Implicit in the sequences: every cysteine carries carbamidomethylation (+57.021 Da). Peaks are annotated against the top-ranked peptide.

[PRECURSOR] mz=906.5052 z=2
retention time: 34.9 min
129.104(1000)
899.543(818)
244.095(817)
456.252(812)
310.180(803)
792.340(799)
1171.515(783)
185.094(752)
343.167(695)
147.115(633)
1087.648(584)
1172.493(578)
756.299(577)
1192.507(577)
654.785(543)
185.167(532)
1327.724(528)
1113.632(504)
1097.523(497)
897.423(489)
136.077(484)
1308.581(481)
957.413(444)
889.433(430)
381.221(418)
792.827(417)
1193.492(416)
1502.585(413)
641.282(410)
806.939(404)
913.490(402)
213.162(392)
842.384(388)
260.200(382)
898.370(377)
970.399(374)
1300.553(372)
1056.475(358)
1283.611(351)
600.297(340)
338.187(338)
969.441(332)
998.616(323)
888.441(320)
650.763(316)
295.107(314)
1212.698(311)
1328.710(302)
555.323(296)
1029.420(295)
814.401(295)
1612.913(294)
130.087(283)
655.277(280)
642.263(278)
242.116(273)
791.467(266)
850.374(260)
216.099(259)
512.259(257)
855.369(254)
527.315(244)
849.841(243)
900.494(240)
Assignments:
- 129.104: y1-H2O
- 130.087: y1-NH3
- 147.115: y1
- 260.200: y2
- 600.297: b6
- 806.939: y15^2
- 814.401: b8
- 899.543: y8
- 913.490: b9
- 998.616: y9
- 1113.632: y10
- 1212.698: y11
- 1327.724: y12
Peptide: AKGEVDVDVPKLEGDLK 0.90
Chemical formula: C79H134N20O28
Precursor mass error: +15.6 ppm
Explained intensity: 22%
Protein: Neuroblast differentiation-associated protein AHNAK (AHNAK, Q09666)
Observed mass: 1810.996 Da
Residues whose order the peaks leave open: A1-K2, G3-V5, P10-D15

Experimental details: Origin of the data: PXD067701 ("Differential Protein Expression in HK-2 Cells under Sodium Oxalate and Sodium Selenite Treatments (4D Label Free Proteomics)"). Sample origin: Homo sapiens. Experimental condition: strain: HK-2; material: cells; treatment: sodium oxalate. Protease: trypsin. Peptides were fragmented with HCD and the spectra were recorded on Q Exactive.